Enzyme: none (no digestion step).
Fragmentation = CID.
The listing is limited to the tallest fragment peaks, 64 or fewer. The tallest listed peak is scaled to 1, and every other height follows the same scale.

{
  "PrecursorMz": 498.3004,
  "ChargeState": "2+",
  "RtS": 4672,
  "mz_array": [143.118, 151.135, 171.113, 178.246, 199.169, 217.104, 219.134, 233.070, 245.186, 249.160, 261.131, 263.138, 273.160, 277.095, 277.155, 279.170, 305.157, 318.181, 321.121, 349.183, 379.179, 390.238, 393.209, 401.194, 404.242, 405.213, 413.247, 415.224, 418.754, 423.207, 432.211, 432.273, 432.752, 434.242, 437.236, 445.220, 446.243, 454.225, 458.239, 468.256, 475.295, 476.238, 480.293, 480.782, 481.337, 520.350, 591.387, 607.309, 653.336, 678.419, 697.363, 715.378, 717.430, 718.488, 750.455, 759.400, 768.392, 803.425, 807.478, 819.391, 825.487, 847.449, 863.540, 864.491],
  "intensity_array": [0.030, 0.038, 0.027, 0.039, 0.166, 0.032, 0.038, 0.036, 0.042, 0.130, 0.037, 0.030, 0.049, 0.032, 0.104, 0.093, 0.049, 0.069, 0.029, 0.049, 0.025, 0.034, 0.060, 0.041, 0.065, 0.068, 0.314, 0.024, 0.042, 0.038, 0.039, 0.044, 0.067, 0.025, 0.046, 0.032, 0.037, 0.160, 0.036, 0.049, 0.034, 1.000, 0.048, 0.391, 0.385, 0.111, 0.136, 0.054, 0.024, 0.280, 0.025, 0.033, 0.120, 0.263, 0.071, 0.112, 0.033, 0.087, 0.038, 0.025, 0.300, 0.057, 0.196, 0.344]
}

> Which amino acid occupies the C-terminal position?
The residue is leucine or isoleucine (L/I).

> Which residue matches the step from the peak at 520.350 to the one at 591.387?
Gap: 71.037 | Match: alanine (A) | Residue mass: 71.037

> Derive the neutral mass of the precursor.
Taking the proton mass 1.00728 off the m/z and then multiplying by 2 gives 994.586 Da.

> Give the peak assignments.
a2 143.12, b2 171.11, y2 279.17, b3 318.18, y7-H2O^2 404.24, b4 405.21, y7^2 413.25, b8^2 432.75, internal-FSAK 434.24, b5-H2O 458.24, y4 520.35, y5 591.39, y6 678.42, b7 717.43, y7-H2O 807.48, y7 825.49, b8 864.49

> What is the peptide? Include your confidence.
GLFSAKLFL
Conf.: 99%

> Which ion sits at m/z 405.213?
The ion b4 gives the peak at m/z 405.213; it corresponds to the first 4 residues (GLFS), charge 1+.

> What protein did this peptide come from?
GTPase-activating protein and VPS9 domain-containing protein 1 (GAPVD1, Q14C86), residues 188 to 196.

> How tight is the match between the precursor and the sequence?
The theoretical value, m/z 498.2999, yields a relative error of +1.1 ppm.